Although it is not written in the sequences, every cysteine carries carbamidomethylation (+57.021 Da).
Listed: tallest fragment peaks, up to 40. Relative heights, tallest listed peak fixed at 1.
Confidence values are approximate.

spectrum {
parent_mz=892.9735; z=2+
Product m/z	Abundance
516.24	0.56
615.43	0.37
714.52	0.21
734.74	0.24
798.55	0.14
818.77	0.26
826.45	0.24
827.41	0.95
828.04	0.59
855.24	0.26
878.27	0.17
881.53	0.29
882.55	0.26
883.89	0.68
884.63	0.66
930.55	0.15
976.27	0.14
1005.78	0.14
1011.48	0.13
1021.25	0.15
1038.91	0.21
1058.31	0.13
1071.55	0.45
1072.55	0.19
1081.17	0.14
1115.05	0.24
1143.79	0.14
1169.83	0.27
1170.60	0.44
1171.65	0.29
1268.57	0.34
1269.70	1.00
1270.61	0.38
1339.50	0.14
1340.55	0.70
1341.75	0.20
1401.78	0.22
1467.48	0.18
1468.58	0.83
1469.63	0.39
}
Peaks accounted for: {"1269.70": "b12", "1468.58": "b15", "1340.55": "b13", "883.89": "precursor-H2O 2+", "516.24": "y6", "1071.55": "b10", "1170.60": "b11", "1469.63": "b15 iso1", "1270.61": "b12 iso1", "615.43": "y7", "1171.65": "b11 iso1", "855.24": "b8", "826.45": "y9-NH3", "1401.78": "y14", "714.52": "y8", "1341.75": "b13 iso1", "1072.55": "b10 iso1", "930.55": "y10"}
Peptide matches:
#1 QAAITQELSEVVAGANAL: fairly confident
Modified residues: none
Elemental formula: C76H129N21O28
Error: +0.5 ppm
Matched intensity: 56%
Source protein: ATP synthase gamma chain (atpG, B1XHY7)
Position in protein: 297-314
Residues whose order the peaks leave open: Q1-I4, T5-L8, S9-E10, G14-A15, N16-L18

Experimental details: Species listed for the study: Synechococcus sp. and Picosynechococcus sp. PCC 7002. Experimental condition: strain: PCC 7002; material: cells; medium: A+ medium, 37 °C, continuous light; treatment: biotin-phenol 2.5 mM 30 min then H2O2 10 mM 1 min (APEX2 labelling); extract: streptavidin enrichment of biotinylated proteins, on-bead trypsin digest. Peptides were produced with trypsin as the protease. Analysis was carried out on Q Exactive HF-X. MS2 resolution: low (0.5 m/z tolerance).